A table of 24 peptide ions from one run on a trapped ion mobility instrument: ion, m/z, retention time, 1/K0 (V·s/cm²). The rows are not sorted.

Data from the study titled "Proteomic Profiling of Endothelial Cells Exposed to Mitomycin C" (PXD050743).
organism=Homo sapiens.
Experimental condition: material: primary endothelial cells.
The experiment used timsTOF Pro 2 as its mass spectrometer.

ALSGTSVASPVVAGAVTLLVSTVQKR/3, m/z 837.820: 62.2 min, 1/K0 1.146
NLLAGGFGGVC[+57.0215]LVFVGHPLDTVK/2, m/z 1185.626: 59.7 min, 1/K0 1.453
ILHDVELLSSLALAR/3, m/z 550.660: 52.7 min, 1/K0 0.882
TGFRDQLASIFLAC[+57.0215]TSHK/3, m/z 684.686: 48.2 min, 1/K0 0.966
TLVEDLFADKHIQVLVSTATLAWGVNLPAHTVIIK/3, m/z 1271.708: 62.3 min, 1/K0 1.450
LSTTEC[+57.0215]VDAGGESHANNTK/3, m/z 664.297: 9.1 min, 1/K0 0.940
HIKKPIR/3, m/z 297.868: 2.6 min, 1/K0 0.660
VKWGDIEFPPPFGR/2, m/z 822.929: 54.5 min, 1/K0 1.078
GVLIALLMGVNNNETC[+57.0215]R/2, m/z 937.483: 59.3 min, 1/K0 1.220
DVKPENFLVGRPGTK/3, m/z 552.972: 23.7 min, 1/K0 0.835
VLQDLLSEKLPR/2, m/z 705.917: 36.6 min, 1/K0 1.025
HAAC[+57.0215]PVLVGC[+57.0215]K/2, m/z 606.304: 11.8 min, 1/K0 0.934
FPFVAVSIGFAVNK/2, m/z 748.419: 59.3 min, 1/K0 1.048
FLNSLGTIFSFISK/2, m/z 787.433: 62.9 min, 1/K0 1.056
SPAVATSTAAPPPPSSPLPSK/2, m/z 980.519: 23.6 min, 1/K0 1.144
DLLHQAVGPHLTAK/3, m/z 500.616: 25.7 min, 1/K0 0.828
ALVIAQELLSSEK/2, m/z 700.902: 47.6 min, 1/K0 1.034
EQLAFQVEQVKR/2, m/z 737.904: 19.8 min, 1/K0 1.028
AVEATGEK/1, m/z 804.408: 14.5 min, 1/K0 1.085
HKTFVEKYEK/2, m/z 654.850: 7.2 min, 1/K0 0.979
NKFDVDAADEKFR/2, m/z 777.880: 16.9 min, 1/K0 1.038
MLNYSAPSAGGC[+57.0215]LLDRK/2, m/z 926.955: 28.0 min, 1/K0 1.213
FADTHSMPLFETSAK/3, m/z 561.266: 31.1 min, 1/K0 0.781
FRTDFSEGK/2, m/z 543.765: 12.0 min, 1/K0 0.881